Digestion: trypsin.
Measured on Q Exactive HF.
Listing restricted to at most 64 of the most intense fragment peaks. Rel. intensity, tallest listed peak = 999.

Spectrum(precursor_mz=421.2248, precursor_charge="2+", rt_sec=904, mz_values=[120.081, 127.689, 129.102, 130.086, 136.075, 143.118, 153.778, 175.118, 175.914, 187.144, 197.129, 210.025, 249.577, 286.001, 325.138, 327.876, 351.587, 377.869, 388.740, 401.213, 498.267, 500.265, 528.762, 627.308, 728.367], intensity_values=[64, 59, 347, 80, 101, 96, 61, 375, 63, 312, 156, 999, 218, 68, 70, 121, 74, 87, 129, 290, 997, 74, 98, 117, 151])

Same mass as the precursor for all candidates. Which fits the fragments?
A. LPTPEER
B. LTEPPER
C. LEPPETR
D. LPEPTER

Answer: B
For the b and y ions, the match counts are 2 for A, 4 for B, 2 for C and 2 for D.

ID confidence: 99%
Ions assigned:
175.118	y1
187.144	a2
197.129	b2-18
401.213	y3
498.267	y4
627.308	y5